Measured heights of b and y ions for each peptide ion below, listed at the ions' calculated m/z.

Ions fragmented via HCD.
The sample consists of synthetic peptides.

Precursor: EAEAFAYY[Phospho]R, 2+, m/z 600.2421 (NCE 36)
mass_to_charge=175.119, rel_int=210, id=y1
mass_to_charge=201.087, rel_int=420, id=b2
mass_to_charge=330.130, rel_int=130, id=b3
mass_to_charge=401.167, rel_int=30, id=b4
mass_to_charge=418.149, rel_int=130, id=y2
mass_to_charge=581.212, rel_int=500, id=y3
mass_to_charge=652.249, rel_int=1000, id=y4
mass_to_charge=799.317, rel_int=730, id=y5
mass_to_charge=870.355, rel_int=390, id=y6
mass_to_charge=999.397, rel_int=80, id=y7

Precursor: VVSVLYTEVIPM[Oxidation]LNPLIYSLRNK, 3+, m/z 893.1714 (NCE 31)
mass_to_charge=147.113, rel_int=37, id=y1
mass_to_charge=199.144, rel_int=481, id=b2
mass_to_charge=261.156, rel_int=37, id=y2
mass_to_charge=286.176, rel_int=481, id=b3
mass_to_charge=385.245, rel_int=185, id=b4
mass_to_charge=417.257, rel_int=93, id=y3
mass_to_charge=498.329, rel_int=148, id=b5
mass_to_charge=530.341, rel_int=19, id=y4
mass_to_charge=552.332, rel_int=74, id=y9^2
mass_to_charge=609.354, rel_int=37, id=y10^2
mass_to_charge=617.373, rel_int=241, id=y5
mass_to_charge=661.392, rel_int=19, id=b6
mass_to_charge=665.896, rel_int=37, id=y11^2
mass_to_charge=739.413, rel_int=37, id=y12^2
mass_to_charge=780.436, rel_int=556, id=y6
mass_to_charge=844.482, rel_int=407, id=y14^2
mass_to_charge=891.482, rel_int=56, id=b8
mass_to_charge=894.016, rel_int=185, id=y15^2
mass_to_charge=958.537, rel_int=148, id=y16^2
mass_to_charge=990.551, rel_int=37, id=b9
mass_to_charge=1006.604, rel_int=56, id=y8
mass_to_charge=1009.061, rel_int=204, id=y17^2
mass_to_charge=1090.593, rel_int=204, id=y18^2
mass_to_charge=1103.657, rel_int=741, id=y9
mass_to_charge=1147.135, rel_int=111, id=y19^2
mass_to_charge=1196.669, rel_int=19, id=y20^2
mass_to_charge=1200.688, rel_int=37, id=b11
mass_to_charge=1209.179, rel_int=19, id=b21^2
mass_to_charge=1217.700, rel_int=315, id=y10
mass_to_charge=1240.185, rel_int=74, id=y21^2
mass_to_charge=1330.784, rel_int=148, id=y11
mass_to_charge=1477.820, rel_int=56, id=y12
mass_to_charge=1574.850, rel_int=1000, id=b14
mass_to_charge=1687.956, rel_int=74, id=y14

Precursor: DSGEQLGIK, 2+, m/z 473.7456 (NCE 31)
mass_to_charge=147.113, rel_int=290, id=y1
mass_to_charge=203.066, rel_int=270, id=b2
mass_to_charge=260.088, rel_int=10, id=b3
mass_to_charge=260.197, rel_int=80, id=y2
mass_to_charge=317.218, rel_int=390, id=y3
mass_to_charge=389.130, rel_int=30, id=b4
mass_to_charge=416.232, rel_int=20, id=y8^2
mass_to_charge=430.302, rel_int=270, id=y4
mass_to_charge=558.361, rel_int=280, id=y5
mass_to_charge=687.404, rel_int=200, id=y6
mass_to_charge=744.425, rel_int=1000, id=y7
mass_to_charge=831.457, rel_int=50, id=y8

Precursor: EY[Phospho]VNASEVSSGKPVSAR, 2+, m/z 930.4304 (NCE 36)
mass_to_charge=175.119, rel_int=130, id=y1
mass_to_charge=246.156, rel_int=60, id=y2
mass_to_charge=333.188, rel_int=160, id=y3
mass_to_charge=373.080, rel_int=450, id=b2
mass_to_charge=432.257, rel_int=50, id=y4
mass_to_charge=444.749, rel_int=30, id=y9^2
mass_to_charge=472.148, rel_int=150, id=b3
mass_to_charge=494.283, rel_int=20, id=y10^2
mass_to_charge=529.309, rel_int=930, id=y5
mass_to_charge=586.191, rel_int=70, id=b4
mass_to_charge=602.320, rel_int=50, id=y12^2
mass_to_charge=637.839, rel_int=60, id=y13^2
mass_to_charge=657.228, rel_int=130, id=b5
mass_to_charge=657.404, rel_int=90, id=y6
mass_to_charge=694.860, rel_int=90, id=y14^2
mass_to_charge=714.426, rel_int=260, id=y7
mass_to_charge=744.260, rel_int=20, id=b6
mass_to_charge=744.394, rel_int=70, id=y15^2
mass_to_charge=801.458, rel_int=350, id=y8
mass_to_charge=873.303, rel_int=30, id=b7
mass_to_charge=888.490, rel_int=1000, id=y9
mass_to_charge=972.371, rel_int=10, id=b8
mass_to_charge=987.558, rel_int=590, id=y10
mass_to_charge=1116.601, rel_int=400, id=y11
mass_to_charge=1203.633, rel_int=720, id=y12
mass_to_charge=1274.670, rel_int=300, id=y13
mass_to_charge=1388.713, rel_int=300, id=y14
mass_to_charge=1487.781, rel_int=50, id=y15

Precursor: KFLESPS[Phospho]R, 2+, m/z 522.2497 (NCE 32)
mass_to_charge=175.119, rel_int=500, id=y1
mass_to_charge=276.171, rel_int=1000, id=b2
mass_to_charge=389.255, rel_int=500, id=b3
mass_to_charge=518.297, rel_int=357, id=b4
mass_to_charge=526.202, rel_int=71, id=y4
mass_to_charge=605.329, rel_int=143, id=b5
mass_to_charge=655.245, rel_int=71, id=y5
mass_to_charge=768.329, rel_int=143, id=y6
mass_to_charge=915.397, rel_int=214, id=y7

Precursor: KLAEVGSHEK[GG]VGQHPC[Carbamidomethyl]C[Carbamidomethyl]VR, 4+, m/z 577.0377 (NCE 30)
mass_to_charge=175.119, rel_int=20, id=y1
mass_to_charge=242.186, rel_int=40, id=b2
mass_to_charge=346.154, rel_int=340, id=y5^2
mass_to_charge=414.684, rel_int=30, id=y6^2
mass_to_charge=434.218, rel_int=20, id=y3
mass_to_charge=442.266, rel_int=20, id=b4
mass_to_charge=476.248, rel_int=40, id=b9^2
mass_to_charge=495.235, rel_int=20, id=y11^3
mass_to_charge=507.224, rel_int=30, id=y8^2
mass_to_charge=538.950, rel_int=80, id=b14^3
mass_to_charge=540.921, rel_int=50, id=y12^3
mass_to_charge=556.758, rel_int=40, id=y9^2
mass_to_charge=569.932, rel_int=50, id=y13^3
mass_to_charge=588.939, rel_int=120, id=y14^3
mass_to_charge=594.249, rel_int=50, id=y4
mass_to_charge=621.962, rel_int=190, id=y15^3
mass_to_charge=664.976, rel_int=140, id=y16^3
mass_to_charge=677.827, rel_int=90, id=y10^2
mass_to_charge=685.388, rel_int=40, id=b7
mass_to_charge=688.655, rel_int=1000, id=y17^3
mass_to_charge=691.301, rel_int=380, id=y5
mass_to_charge=726.349, rel_int=560, id=y18^3
mass_to_charge=739.392, rel_int=40, id=b13^2
mass_to_charge=742.348, rel_int=150, id=y11^2
mass_to_charge=807.921, rel_int=130, id=b14^2
mass_to_charge=810.878, rel_int=50, id=y12^2
mass_to_charge=822.447, rel_int=30, id=b8
mass_to_charge=828.360, rel_int=30, id=y6
mass_to_charge=854.394, rel_int=40, id=y13^2
mass_to_charge=882.904, rel_int=170, id=y14^2
mass_to_charge=932.439, rel_int=90, id=y15^2
mass_to_charge=996.960, rel_int=30, id=y16^2
mass_to_charge=1013.440, rel_int=30, id=y8

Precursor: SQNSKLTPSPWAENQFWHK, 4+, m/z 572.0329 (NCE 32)
mass_to_charge=147.113, rel_int=230, id=y1
mass_to_charge=216.098, rel_int=520, id=b2
mass_to_charge=284.172, rel_int=320, id=y2
mass_to_charge=330.141, rel_int=50, id=b3
mass_to_charge=380.203, rel_int=60, id=b7^2
mass_to_charge=417.173, rel_int=60, id=b4
mass_to_charge=430.214, rel_int=60, id=y6^2
mass_to_charge=448.216, rel_int=250, id=y10^3
mass_to_charge=470.251, rel_int=260, id=y3
mass_to_charge=472.246, rel_int=20, id=b9^2
mass_to_charge=477.226, rel_int=20, id=y11^3
mass_to_charge=494.735, rel_int=20, id=y7^2
mass_to_charge=509.577, rel_int=20, id=y12^3
mass_to_charge=530.254, rel_int=130, id=y8^2
mass_to_charge=543.260, rel_int=20, id=y13^3
mass_to_charge=545.268, rel_int=80, id=b5
mass_to_charge=617.319, rel_int=240, id=y4
mass_to_charge=623.294, rel_int=240, id=y9^2
mass_to_charge=649.330, rel_int=20, id=b12^2
mass_to_charge=658.352, rel_int=150, id=b6
mass_to_charge=671.820, rel_int=1000, id=y10^2
mass_to_charge=690.678, rel_int=20, id=y17^3
mass_to_charge=715.336, rel_int=210, id=y11^2
mass_to_charge=745.378, rel_int=90, id=y5
mass_to_charge=759.400, rel_int=230, id=b7
mass_to_charge=763.862, rel_int=240, id=y12^2
mass_to_charge=814.386, rel_int=70, id=y13^2
mass_to_charge=859.421, rel_int=210, id=y6
mass_to_charge=943.484, rel_int=80, id=b9
mass_to_charge=988.464, rel_int=190, id=y7
mass_to_charge=1059.501, rel_int=380, id=y8
mass_to_charge=1245.580, rel_int=90, id=y9
mass_to_charge=1342.633, rel_int=50, id=y10

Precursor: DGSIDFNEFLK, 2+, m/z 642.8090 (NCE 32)
mass_to_charge=147.113, rel_int=160, id=y1
mass_to_charge=173.056, rel_int=290, id=b2
mass_to_charge=260.088, rel_int=600, id=b3
mass_to_charge=260.197, rel_int=140, id=y2
mass_to_charge=373.172, rel_int=30, id=b4
mass_to_charge=407.265, rel_int=210, id=y3
mass_to_charge=488.199, rel_int=30, id=b5
mass_to_charge=513.269, rel_int=10, id=y8^2
mass_to_charge=536.308, rel_int=90, id=y4
mass_to_charge=650.351, rel_int=190, id=y5
mass_to_charge=749.310, rel_int=20, id=b7
mass_to_charge=797.419, rel_int=370, id=y6
mass_to_charge=912.446, rel_int=1000, id=y7
mass_to_charge=1025.530, rel_int=200, id=y8
mass_to_charge=1112.562, rel_int=40, id=y9

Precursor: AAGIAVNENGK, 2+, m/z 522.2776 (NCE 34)
mass_to_charge=143.081, rel_int=190, id=b2
mass_to_charge=200.103, rel_int=340, id=b3
mass_to_charge=204.134, rel_int=30, id=y2
mass_to_charge=313.187, rel_int=110, id=b4
mass_to_charge=318.177, rel_int=140, id=y3
mass_to_charge=384.224, rel_int=30, id=b5
mass_to_charge=422.730, rel_int=10, id=y8^2
mass_to_charge=447.220, rel_int=70, id=y4
mass_to_charge=561.263, rel_int=330, id=y5
mass_to_charge=660.331, rel_int=370, id=y6
mass_to_charge=731.368, rel_int=1000, id=y7
mass_to_charge=844.452, rel_int=50, id=y8
mass_to_charge=901.474, rel_int=250, id=y9
mass_to_charge=972.511, rel_int=20, id=y10

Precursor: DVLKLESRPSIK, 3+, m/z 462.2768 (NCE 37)
mass_to_charge=147.113, rel_int=366, id=y1
mass_to_charge=215.103, rel_int=537, id=b2
mass_to_charge=260.197, rel_int=49, id=y2
mass_to_charge=328.187, rel_int=49, id=b3
mass_to_charge=344.211, rel_int=122, id=y6^2
mass_to_charge=408.732, rel_int=49, id=y7^2
mass_to_charge=444.282, rel_int=146, id=y4
mass_to_charge=465.274, rel_int=293, id=y8^2
mass_to_charge=529.322, rel_int=439, id=y9^2
mass_to_charge=563.317, rel_int=98, id=b10^2
mass_to_charge=569.366, rel_int=49, id=b5
mass_to_charge=585.864, rel_int=171, id=y10^2
mass_to_charge=600.383, rel_int=49, id=y5
mass_to_charge=687.415, rel_int=415, id=y6
mass_to_charge=816.457, rel_int=634, id=y7
mass_to_charge=929.541, rel_int=1000, id=y8
mass_to_charge=1057.636, rel_int=49, id=y9